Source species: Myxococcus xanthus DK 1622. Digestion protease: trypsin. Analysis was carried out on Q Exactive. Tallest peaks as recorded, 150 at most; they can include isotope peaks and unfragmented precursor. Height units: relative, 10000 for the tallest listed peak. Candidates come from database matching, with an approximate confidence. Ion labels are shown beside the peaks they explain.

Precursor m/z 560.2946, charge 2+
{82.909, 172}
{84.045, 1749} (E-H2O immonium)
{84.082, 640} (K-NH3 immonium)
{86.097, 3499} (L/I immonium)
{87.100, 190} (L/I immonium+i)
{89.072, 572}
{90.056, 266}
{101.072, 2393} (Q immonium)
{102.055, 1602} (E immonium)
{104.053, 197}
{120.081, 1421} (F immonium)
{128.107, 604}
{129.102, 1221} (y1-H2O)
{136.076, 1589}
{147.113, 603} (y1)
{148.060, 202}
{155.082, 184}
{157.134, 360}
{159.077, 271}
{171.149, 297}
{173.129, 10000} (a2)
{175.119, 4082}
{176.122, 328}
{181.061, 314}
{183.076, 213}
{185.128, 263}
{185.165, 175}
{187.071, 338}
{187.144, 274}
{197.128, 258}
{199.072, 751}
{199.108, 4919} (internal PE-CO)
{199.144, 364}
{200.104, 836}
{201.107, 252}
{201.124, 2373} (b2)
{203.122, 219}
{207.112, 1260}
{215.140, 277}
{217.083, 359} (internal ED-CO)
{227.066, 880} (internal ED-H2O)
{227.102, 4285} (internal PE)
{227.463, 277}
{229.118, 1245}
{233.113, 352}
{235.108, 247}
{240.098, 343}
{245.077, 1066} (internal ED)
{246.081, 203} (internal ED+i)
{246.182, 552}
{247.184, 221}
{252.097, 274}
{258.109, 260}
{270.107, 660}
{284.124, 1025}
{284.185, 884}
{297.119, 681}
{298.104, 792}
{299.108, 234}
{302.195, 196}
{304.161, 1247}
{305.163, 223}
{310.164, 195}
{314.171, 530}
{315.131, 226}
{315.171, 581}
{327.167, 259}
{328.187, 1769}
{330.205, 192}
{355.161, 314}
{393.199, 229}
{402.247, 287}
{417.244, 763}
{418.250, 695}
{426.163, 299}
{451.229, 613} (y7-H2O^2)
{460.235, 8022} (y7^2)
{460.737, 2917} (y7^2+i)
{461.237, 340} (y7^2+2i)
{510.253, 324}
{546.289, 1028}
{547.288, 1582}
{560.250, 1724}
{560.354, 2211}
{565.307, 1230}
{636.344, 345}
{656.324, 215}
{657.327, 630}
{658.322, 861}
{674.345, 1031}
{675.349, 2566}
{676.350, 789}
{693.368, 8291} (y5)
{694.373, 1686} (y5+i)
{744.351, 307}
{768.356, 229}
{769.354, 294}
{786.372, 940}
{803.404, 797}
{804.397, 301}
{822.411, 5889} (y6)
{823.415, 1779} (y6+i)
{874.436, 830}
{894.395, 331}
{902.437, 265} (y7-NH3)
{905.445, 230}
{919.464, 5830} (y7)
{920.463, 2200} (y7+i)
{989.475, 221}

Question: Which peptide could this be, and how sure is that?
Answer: {"SIPEDFQRK": "85%", "something unlisted": "15%"}

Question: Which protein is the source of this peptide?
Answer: S-adenosylmethionine-dependent methyltransferase domain-containing protein (MXAN_2032, Q1DAR2), residues 323 to 331.

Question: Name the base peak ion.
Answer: The peak at m/z 173.129 is assigned to a2, which represents the first 2 residues (SI), charge 1+, minus CO.